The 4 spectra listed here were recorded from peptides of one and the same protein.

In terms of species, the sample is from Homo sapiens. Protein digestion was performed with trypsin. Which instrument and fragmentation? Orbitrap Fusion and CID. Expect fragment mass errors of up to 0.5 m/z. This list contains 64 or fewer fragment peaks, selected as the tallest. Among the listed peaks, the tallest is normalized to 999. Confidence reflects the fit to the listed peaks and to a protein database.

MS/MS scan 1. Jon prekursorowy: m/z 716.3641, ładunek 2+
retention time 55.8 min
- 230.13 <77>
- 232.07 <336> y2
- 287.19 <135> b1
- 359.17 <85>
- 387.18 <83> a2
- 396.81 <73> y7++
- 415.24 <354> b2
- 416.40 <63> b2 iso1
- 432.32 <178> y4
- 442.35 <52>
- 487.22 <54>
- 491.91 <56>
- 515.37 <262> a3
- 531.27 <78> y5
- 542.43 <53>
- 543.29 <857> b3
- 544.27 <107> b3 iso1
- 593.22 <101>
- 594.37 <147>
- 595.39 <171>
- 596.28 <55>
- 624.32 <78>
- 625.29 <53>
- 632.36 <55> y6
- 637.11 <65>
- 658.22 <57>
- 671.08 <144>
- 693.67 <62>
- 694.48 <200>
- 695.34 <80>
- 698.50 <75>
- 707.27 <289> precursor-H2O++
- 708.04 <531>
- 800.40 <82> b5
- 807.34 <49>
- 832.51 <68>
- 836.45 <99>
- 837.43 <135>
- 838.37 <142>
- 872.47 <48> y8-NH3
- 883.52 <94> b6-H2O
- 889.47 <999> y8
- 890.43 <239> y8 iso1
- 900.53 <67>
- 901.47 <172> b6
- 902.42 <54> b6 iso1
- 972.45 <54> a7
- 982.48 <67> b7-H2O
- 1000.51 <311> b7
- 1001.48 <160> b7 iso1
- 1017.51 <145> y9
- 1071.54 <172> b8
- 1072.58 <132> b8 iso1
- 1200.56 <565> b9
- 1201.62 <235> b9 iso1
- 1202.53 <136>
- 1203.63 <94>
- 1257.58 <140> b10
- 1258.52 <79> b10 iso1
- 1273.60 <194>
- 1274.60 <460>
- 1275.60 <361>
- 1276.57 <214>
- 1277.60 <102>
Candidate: [TMT6plex]-GQQPC[Carbamidomethyl]TVAEGR
ID confidence: high, 99%

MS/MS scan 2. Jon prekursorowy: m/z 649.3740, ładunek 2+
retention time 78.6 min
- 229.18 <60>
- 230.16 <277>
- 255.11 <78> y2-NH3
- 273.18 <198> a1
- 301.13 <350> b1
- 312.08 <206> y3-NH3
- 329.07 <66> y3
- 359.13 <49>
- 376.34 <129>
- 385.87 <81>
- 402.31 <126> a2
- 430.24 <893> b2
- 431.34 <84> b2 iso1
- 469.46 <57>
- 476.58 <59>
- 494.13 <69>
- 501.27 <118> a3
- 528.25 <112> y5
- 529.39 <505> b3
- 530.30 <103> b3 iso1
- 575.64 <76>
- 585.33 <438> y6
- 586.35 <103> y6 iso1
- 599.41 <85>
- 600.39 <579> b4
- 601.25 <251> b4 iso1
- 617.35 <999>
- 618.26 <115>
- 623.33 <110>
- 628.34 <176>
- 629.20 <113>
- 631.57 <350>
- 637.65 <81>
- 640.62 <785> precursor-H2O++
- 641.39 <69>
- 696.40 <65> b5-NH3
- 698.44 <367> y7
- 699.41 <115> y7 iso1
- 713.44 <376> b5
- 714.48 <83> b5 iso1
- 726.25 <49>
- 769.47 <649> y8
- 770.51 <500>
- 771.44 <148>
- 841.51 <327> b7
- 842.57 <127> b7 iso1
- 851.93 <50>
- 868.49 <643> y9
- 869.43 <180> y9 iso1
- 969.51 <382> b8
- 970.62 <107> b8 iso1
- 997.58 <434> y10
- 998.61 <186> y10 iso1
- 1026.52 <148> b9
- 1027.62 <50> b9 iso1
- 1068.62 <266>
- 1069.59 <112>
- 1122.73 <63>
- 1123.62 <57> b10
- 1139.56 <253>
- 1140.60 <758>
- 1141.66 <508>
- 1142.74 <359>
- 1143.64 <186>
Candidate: [TMT6plex]-AEVALGAQGPR
ID confidence: high, 99%

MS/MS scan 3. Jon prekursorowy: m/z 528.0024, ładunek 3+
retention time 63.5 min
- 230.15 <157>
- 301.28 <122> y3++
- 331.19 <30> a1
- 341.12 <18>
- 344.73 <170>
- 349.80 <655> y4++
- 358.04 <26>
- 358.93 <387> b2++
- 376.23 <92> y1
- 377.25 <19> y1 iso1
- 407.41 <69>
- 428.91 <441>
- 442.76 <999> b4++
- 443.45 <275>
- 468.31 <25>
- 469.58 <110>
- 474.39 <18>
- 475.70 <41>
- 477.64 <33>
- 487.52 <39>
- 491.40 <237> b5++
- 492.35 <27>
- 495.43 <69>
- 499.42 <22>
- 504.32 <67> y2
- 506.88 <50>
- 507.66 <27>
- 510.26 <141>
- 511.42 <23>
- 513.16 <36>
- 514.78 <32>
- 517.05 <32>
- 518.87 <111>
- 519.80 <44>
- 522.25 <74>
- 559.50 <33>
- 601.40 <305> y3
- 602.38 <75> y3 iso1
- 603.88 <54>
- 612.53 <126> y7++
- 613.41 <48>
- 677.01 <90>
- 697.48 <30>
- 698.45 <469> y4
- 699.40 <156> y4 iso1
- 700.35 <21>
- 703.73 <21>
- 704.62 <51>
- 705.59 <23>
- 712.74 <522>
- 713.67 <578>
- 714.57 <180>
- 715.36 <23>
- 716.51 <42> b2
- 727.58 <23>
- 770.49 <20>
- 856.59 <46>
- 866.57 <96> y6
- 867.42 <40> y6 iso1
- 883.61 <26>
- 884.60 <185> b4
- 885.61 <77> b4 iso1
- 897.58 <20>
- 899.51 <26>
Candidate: [TMT6plex]-EK[TMT6plex]PAPPQK[TMT6plex]
ID confidence: high, 99%

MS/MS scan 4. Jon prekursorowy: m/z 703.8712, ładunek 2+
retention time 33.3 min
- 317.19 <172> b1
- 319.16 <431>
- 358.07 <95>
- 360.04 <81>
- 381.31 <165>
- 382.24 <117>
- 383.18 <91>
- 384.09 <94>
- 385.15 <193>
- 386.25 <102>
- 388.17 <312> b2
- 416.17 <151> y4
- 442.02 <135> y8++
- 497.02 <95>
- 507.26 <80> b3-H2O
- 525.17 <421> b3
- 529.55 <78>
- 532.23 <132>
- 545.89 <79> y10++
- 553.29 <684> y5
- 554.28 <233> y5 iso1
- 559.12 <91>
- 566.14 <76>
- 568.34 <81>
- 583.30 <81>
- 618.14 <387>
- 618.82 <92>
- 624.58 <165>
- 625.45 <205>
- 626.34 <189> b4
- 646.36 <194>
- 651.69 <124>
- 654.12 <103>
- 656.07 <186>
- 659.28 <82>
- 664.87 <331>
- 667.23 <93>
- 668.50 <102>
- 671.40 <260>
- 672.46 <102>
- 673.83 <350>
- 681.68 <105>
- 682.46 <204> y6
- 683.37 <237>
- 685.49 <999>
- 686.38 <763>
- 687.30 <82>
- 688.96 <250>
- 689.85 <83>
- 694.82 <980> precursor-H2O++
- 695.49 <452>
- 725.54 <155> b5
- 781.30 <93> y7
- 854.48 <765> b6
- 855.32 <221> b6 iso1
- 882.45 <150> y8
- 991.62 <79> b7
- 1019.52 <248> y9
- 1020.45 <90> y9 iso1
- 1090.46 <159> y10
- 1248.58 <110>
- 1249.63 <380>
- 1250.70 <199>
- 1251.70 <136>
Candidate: [TMT6plex]-SAHTVEHGSPR
ID confidence: high, 99%

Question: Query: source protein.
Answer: Scavenger receptor class F member 2 (SCARF2, Q96GP6).

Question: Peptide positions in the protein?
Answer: GQQPCTVAEGR (291-301), SAHTVEHGSPR (710-720), AEVALGAQGPR (789-799), EKPAPPQK (800-807).

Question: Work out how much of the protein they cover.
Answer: Sequence coverage is 5% (41 of 871 residues).